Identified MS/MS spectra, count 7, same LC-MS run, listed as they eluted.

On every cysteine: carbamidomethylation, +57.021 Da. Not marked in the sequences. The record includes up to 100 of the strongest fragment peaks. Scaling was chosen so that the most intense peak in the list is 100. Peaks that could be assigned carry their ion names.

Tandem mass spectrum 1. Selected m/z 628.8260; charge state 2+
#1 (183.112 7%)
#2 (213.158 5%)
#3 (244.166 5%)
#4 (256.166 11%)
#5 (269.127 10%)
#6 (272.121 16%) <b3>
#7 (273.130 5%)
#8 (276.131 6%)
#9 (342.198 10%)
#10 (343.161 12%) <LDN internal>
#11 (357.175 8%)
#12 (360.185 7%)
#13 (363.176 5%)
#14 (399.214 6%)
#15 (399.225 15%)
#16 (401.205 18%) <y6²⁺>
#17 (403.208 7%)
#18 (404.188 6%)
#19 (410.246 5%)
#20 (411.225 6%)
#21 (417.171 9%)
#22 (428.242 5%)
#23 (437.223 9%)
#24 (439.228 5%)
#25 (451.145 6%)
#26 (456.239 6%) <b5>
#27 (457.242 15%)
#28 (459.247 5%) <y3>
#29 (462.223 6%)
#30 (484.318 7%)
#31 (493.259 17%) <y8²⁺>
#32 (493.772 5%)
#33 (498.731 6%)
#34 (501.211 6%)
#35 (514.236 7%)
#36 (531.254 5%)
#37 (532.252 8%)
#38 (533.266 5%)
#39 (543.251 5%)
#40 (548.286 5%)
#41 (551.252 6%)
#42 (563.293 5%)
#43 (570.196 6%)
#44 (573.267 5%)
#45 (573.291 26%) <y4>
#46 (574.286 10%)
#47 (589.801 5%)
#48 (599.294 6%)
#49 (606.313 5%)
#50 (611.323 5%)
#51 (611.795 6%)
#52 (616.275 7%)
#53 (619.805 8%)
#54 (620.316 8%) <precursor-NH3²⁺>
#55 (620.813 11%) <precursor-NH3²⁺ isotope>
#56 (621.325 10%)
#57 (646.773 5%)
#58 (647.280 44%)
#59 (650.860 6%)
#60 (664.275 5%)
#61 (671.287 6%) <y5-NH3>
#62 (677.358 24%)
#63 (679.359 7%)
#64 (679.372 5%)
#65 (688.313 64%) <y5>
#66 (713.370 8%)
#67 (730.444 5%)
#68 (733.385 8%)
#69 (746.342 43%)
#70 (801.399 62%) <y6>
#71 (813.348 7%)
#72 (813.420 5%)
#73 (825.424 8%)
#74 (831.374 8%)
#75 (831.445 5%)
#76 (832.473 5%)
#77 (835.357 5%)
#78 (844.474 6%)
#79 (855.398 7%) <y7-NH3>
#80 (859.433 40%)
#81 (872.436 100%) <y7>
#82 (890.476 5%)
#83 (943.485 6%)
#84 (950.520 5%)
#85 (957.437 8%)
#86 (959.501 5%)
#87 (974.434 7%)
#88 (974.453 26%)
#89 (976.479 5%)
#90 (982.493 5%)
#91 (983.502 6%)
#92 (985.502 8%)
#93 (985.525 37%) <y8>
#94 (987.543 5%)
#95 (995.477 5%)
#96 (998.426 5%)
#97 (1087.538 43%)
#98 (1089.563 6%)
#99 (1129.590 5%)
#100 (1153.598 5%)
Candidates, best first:
#1 DGVLALDNFHR (0.99)
Mods: none; Mass error: +5.2 ppm; Source protein: Protein unc-13 homolog D (UNC13D, Q70J99); Residues: 577-587

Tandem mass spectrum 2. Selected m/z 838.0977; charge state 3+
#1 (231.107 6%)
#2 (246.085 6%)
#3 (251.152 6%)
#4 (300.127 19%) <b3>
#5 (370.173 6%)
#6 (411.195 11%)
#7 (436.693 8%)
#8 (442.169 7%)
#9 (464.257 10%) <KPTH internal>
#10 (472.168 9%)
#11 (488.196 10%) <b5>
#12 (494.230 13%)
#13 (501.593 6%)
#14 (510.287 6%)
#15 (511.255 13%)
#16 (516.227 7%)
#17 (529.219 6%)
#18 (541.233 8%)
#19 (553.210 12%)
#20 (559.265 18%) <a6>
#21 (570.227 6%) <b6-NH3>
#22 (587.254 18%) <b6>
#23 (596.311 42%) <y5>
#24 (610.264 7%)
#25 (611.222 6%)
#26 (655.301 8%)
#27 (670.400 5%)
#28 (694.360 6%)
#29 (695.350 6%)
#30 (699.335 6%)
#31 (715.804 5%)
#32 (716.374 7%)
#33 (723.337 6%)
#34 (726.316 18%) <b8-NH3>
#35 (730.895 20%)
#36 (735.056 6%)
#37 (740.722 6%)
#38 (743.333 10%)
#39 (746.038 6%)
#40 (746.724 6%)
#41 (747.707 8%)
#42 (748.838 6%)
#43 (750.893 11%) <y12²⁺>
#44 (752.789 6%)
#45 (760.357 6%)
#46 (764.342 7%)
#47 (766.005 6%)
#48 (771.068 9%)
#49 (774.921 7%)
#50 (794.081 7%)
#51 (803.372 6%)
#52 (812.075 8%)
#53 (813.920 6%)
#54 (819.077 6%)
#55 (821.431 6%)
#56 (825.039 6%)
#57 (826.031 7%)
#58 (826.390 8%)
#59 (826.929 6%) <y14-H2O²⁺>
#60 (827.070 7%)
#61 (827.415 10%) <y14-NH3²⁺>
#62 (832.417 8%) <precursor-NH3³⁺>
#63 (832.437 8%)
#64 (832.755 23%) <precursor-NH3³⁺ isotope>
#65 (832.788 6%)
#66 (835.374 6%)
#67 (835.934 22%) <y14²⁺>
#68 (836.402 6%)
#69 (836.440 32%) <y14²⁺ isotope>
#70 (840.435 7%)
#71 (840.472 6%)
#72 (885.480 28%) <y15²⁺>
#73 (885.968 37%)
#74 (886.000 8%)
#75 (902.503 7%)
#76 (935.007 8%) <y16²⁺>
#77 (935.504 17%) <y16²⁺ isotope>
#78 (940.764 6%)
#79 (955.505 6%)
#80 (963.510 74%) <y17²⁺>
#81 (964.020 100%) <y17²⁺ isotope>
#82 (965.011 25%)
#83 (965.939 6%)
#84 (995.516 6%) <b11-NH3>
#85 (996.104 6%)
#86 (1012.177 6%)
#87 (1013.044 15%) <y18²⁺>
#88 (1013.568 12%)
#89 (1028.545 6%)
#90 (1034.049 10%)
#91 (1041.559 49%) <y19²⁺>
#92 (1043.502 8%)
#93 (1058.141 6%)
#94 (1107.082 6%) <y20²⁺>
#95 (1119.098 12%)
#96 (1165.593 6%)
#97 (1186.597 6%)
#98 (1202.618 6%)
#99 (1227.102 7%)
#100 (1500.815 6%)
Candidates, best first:
#1 ANNMGVGVVGIIECNFLKPTHNK (0.90)
Mods: only the fixed ones; Mass error: -0.5 ppm; Source protein: MORC family CW-type zinc finger protein 3 (MORC3, Q14149); Residues: 336-358

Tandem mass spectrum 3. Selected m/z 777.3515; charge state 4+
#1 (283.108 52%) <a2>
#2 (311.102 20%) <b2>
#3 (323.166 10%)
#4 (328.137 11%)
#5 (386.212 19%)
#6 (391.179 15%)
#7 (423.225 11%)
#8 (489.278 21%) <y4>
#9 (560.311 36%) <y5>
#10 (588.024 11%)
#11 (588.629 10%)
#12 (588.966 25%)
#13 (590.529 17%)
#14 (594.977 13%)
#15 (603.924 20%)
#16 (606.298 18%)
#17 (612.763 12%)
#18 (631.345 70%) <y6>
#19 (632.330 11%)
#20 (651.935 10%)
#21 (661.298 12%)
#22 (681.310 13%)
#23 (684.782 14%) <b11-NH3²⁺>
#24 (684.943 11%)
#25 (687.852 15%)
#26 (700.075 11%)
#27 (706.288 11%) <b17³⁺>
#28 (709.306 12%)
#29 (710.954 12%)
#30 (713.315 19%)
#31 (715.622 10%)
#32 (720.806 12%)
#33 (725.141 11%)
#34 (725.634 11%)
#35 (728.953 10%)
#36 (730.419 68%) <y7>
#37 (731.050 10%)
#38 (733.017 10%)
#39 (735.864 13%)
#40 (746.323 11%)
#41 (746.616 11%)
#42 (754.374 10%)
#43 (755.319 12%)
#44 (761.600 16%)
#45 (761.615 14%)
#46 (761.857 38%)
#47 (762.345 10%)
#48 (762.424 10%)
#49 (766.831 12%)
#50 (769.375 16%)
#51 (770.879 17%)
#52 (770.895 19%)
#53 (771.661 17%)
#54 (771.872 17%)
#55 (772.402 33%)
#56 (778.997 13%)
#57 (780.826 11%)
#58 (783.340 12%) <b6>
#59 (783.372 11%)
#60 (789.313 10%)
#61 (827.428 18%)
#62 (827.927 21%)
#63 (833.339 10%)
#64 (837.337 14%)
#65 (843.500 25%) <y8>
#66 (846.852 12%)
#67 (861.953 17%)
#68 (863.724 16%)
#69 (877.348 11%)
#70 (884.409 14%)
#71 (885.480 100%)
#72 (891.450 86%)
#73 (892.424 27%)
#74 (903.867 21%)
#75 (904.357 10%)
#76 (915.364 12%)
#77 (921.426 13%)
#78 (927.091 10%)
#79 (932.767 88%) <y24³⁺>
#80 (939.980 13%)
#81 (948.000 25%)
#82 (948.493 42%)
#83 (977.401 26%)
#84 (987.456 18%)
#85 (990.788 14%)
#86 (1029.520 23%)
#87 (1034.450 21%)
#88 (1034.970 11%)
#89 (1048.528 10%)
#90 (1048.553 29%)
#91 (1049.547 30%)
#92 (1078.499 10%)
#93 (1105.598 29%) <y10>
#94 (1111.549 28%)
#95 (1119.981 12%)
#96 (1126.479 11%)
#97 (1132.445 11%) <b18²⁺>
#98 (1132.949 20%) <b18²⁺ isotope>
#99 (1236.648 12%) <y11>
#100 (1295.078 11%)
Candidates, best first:
#1 M[+15.9949]YPIDFEKDDDSNFHMDFIVAASNLR (0.85)
#2 MYPIDFEKDDDSNFHM[+15.9949]DFIVAASNLR (0.05)
Same sequence; the site is what is uncertain.
Mods: oxidation on M1; Mass error: -2.5 ppm; Source protein: Ubiquitin-like modifier-activating enzyme 1 (UBA1, P22314); Residues: 844-869

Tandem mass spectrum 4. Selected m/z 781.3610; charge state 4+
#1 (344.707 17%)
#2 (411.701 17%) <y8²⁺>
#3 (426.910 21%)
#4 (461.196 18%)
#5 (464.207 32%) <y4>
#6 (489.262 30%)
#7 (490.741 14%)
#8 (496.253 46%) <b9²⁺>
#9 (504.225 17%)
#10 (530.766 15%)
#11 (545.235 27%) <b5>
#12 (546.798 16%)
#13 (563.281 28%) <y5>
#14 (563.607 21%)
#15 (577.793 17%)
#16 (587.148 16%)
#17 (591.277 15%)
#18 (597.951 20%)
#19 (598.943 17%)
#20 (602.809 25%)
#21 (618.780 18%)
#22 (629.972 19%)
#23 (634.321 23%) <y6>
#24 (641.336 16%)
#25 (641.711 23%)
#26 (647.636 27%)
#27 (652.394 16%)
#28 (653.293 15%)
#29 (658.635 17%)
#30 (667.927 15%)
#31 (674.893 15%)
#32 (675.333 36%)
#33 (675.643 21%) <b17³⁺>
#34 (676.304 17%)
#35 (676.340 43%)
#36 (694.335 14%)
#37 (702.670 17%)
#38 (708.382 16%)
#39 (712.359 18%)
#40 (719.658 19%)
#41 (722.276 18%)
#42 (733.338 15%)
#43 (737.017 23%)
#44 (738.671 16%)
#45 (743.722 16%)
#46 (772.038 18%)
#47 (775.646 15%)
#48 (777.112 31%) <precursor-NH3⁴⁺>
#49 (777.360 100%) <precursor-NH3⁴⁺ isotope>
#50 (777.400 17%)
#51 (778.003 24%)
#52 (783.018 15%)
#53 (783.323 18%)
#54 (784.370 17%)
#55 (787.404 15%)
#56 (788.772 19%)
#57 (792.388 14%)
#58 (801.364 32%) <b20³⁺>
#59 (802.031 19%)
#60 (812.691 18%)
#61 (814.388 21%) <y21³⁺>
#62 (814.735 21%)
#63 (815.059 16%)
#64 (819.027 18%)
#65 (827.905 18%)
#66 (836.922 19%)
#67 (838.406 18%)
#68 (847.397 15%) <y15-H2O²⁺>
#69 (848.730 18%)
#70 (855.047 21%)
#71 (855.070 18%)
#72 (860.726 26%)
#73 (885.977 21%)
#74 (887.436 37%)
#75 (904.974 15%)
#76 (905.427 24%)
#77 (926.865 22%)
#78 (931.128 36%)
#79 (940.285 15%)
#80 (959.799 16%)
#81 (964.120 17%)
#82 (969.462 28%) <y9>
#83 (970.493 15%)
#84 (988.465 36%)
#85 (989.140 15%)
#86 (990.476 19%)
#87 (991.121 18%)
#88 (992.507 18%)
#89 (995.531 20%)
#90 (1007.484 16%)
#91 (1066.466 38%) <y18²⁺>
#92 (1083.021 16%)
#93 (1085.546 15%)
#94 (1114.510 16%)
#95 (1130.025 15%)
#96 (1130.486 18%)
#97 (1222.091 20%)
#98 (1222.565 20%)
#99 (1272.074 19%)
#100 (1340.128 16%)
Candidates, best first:
#1 CGDLVHPLVYCPELHFSEFTSAVADMK (0.90)
Mods: only the fixed ones; Mass error: -6.4 ppm; Source protein: Probable aminopeptidase NPEPL1 (NPEPL1, Q8NDH3); Residues: 404-430

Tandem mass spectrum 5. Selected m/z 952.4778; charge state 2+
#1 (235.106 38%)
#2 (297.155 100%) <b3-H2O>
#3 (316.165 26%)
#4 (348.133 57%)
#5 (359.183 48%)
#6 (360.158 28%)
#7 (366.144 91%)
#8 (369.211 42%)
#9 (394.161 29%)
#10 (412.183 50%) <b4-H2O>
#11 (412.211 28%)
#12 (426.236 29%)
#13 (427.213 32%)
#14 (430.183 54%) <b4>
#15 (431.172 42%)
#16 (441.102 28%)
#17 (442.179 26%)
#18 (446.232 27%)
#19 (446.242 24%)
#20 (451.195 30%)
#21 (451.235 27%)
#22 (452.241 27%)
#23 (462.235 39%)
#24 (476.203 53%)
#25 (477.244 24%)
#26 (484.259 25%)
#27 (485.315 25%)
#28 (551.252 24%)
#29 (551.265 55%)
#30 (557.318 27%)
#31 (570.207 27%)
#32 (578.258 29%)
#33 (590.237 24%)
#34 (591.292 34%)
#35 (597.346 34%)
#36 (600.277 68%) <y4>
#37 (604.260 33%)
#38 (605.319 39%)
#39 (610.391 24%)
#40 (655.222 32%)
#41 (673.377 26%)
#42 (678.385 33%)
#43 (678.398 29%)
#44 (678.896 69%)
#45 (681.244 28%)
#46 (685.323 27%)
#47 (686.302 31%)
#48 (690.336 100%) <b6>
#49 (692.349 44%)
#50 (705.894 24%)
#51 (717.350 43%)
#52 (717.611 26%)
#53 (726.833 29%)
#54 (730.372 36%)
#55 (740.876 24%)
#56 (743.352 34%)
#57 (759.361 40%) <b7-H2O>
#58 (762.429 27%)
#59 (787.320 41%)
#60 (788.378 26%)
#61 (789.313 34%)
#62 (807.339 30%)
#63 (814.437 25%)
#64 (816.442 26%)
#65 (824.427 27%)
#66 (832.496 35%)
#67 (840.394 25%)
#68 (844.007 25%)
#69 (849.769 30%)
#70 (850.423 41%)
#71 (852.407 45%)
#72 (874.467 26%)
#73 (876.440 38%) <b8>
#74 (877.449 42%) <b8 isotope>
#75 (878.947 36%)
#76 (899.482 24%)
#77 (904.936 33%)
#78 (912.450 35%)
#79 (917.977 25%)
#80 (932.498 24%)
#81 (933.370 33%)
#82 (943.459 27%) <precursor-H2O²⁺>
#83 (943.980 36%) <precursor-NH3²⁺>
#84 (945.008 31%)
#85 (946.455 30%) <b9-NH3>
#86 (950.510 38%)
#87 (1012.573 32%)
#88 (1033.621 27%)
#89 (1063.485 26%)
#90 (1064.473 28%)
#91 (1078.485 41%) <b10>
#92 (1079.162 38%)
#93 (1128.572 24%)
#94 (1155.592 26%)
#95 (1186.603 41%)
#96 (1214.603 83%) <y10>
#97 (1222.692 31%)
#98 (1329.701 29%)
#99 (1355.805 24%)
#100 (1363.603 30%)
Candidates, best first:
#1 GKEDFLSVSDIIDYFR (0.90)
Mods: none; Mass error: +2.5 ppm; Source protein: Lymphocyte cytosolic protein 2 (LCP2, Q13094); Residues: 491-506

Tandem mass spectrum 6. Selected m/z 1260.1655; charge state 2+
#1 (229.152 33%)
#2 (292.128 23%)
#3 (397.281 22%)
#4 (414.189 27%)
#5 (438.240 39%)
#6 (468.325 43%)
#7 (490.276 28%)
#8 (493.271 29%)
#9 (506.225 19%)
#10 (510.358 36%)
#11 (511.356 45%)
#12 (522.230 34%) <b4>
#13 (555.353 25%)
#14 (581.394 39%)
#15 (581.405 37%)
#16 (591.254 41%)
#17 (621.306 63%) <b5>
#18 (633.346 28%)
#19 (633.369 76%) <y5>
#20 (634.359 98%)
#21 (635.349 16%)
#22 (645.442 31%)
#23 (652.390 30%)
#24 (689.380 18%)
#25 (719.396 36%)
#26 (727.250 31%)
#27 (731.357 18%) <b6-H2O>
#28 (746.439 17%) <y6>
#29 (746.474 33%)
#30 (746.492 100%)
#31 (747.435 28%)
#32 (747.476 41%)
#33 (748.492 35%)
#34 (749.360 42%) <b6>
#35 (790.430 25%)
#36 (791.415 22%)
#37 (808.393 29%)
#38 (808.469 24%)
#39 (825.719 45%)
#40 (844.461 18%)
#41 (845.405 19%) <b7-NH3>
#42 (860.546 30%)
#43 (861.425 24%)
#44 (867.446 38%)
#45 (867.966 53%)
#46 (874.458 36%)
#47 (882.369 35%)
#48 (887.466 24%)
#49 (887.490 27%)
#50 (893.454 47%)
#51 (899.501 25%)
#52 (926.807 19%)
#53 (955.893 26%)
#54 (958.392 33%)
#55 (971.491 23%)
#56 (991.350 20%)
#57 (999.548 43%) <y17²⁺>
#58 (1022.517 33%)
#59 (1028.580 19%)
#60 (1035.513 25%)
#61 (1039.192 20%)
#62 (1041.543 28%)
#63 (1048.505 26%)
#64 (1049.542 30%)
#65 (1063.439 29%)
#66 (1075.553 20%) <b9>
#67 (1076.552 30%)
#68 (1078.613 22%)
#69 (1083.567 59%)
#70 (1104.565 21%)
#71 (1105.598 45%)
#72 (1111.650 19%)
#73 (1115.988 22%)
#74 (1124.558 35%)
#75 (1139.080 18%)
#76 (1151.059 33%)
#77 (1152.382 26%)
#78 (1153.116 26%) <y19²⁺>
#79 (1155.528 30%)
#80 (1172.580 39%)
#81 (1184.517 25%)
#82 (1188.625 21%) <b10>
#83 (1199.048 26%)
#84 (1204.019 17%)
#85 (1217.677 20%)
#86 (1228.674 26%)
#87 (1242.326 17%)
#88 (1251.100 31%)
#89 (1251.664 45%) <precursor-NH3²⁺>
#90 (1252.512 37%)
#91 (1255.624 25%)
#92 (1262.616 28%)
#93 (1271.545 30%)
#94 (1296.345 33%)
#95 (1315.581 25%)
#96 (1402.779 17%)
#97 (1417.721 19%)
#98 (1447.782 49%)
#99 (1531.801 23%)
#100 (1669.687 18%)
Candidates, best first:
#1 TLCFVQINVIDINDQIPIFEK (0.90)
Mods: only the fixed ones; Mass error: +0.9 ppm; Source protein: Cadherin-17 (CDH17, Q12864); Residues: 431-451

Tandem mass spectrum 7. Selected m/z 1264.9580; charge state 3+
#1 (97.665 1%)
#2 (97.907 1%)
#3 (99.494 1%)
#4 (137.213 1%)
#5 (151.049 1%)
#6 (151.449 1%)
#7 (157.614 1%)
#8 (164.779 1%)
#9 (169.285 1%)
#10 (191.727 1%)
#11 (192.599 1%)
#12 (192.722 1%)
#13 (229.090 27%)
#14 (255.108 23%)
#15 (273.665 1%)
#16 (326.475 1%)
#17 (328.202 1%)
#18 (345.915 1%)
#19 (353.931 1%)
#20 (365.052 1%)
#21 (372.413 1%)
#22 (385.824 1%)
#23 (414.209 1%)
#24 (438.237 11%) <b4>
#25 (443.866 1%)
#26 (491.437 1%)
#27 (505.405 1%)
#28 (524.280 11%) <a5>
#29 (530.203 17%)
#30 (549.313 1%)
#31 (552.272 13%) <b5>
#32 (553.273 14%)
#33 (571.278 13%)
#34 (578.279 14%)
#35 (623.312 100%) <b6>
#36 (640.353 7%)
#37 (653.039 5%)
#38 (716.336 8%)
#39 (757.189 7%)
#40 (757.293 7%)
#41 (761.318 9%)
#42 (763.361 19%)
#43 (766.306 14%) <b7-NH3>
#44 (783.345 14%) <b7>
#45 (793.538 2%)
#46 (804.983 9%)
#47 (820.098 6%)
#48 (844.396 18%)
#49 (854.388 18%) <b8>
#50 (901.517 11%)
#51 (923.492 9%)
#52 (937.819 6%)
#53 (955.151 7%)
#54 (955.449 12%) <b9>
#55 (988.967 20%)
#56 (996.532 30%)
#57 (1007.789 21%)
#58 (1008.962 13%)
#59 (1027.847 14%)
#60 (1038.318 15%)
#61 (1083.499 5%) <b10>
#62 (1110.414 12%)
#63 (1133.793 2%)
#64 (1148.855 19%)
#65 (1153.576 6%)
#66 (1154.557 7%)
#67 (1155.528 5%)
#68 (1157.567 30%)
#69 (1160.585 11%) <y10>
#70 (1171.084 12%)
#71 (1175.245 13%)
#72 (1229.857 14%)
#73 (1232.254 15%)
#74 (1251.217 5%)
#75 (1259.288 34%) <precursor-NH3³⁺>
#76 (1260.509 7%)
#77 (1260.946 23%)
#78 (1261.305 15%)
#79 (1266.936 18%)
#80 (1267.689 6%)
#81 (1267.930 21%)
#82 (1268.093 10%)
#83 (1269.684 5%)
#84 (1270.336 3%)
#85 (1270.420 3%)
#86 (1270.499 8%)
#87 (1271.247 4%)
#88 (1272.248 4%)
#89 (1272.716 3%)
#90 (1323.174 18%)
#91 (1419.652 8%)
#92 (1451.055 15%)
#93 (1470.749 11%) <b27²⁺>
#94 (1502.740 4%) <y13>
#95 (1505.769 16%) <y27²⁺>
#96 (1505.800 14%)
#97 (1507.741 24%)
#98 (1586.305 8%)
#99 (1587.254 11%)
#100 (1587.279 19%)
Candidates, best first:
#1 [-17.0265]-QVINNACATQAIVSVLLNCTHQDVHLGETLSEFK (0.90)
Mods: cyclisation to pyroglutamate on the N-terminus; Mass error: -2.4 ppm; Source protein: Ubiquitin carboxyl-terminal hydrolase isozyme L5 (UCHL5, Q9Y5K5); Residues: 82-115

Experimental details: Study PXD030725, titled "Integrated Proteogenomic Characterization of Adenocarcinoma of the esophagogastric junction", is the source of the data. Sample origin: Homo sapiens. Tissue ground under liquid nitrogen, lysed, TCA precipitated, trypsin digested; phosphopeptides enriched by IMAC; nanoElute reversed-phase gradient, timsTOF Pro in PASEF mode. Digest: trypsin.